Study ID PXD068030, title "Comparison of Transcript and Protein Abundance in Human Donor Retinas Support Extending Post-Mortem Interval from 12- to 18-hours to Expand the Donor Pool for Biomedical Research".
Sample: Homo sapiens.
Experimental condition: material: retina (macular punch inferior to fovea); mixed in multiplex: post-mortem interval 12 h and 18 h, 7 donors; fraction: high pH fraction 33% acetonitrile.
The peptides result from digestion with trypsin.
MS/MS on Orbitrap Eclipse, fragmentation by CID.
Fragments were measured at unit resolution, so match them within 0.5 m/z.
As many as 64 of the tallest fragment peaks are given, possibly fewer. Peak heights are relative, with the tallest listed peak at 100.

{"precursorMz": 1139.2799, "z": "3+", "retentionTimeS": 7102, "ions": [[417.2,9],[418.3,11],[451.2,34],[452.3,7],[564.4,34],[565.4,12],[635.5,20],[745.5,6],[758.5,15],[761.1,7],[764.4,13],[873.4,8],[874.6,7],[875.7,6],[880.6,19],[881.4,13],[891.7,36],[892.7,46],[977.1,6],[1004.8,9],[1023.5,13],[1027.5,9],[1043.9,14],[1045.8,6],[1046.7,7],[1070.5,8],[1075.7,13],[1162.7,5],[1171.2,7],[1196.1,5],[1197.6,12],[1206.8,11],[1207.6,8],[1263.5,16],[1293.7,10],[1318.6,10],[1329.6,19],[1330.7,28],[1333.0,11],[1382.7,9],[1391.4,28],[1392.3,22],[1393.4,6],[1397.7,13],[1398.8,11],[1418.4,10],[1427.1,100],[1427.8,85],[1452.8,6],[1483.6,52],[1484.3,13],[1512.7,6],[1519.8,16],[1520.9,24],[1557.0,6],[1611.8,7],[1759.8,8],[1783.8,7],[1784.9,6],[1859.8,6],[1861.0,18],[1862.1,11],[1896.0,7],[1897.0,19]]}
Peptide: (+304.21)-VLLDNYC(+57.02)FPENLLGMQEAIQQAIK(+304.21)
Reliability: secure, 99%
Chemical formula: C141[13C]14H249N33[15N]4O44S2 | Monoisotopic mass: 3414.8177 Da | Precursor error: +0.1 ppm | Explained intensity: 49% | Bonds covered: 11 of 23 | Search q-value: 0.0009 | Species: Homo sapiens
Peak annotations: 451.2 y1 | 452.3 y1 isotope | 564.4 y2 | 565.4 y2 isotope | 635.5 y3 | 761.1 y11^2 | 891.7 y5 | 977.1 b14^2 | 1004.8 y6 | 1043.9 y16^2 | 1075.7 y7 | 1171.2 b17^2 | 1197.6 y18^2 or b18-H2O^2 | 1206.8 b18^2 | 1263.5 b19^2 | 1329.6 b8 | 1333.0 y9 | 1391.4 b21^2 | 1427.1 b22^2 | 1483.6 b23^2 | 1520.9 y11 | 1861.0 y14 | 1862.1 y14 isotope | 1896.0 b13